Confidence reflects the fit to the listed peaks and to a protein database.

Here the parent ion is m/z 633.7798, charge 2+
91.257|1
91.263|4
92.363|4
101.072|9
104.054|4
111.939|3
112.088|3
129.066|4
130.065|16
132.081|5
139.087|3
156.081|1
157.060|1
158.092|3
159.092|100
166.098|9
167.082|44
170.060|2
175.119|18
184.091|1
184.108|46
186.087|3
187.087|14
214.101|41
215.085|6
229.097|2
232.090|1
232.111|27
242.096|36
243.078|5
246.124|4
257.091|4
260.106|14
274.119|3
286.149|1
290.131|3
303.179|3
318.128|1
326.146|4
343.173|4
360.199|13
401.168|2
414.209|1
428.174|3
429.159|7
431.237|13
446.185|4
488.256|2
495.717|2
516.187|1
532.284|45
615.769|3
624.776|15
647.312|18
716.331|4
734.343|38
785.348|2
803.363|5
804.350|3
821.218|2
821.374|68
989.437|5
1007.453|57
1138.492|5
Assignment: QMWSSDTAGQR
Reliability: very strong, 99%
Molecular formula: C51H79N17O19S | Matched intensity: 71% | Bonds covered: 10 of 10 | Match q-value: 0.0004 | Source protein: Mannose-specific lectin (LOC106597230, A0A1S3QW80) | Location: 42-52 | Taxon: Salmo salar | Precursor neutral mass: 1265.545 Da
Peak identities:
101.072  a1
104.054  imm. M
112.088  imm. R-NH3
129.066  int. AG
158.092  y1-NH3
159.092  imm. W
175.119  y1
186.087  int. GQ
232.111  a2
242.096  b2-H2O
243.078  b2-NH3
246.124  int. WS-CO
260.106  b2
274.119  int. WS
286.149  y2-NH3
290.131  int. MW-CO
303.179  y2
318.128  int. MW
343.173  y3-NH3
360.199  y3
414.209  y4-NH3
428.174  b3-H2O
429.159  b3-NH3
431.237  y4
446.185  b3
495.717  y9-NH3++
516.187  b4-NH3
532.284  y5
624.776  precursor-H2O++
647.312  y6
716.331  y7-H2O
734.343  y7
803.363  y8-H2O
804.350  y8-NH3
821.374  y8
989.437  y9-H2O
1007.453  y9
1138.492  y10

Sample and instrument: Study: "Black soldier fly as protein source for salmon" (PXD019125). The material is from Salmo salar. Sample details: material: skin mucus; time: 7 weeks of feeding. Protease: trypsin. How were the spectra acquired? On Q Exactive, using HCD.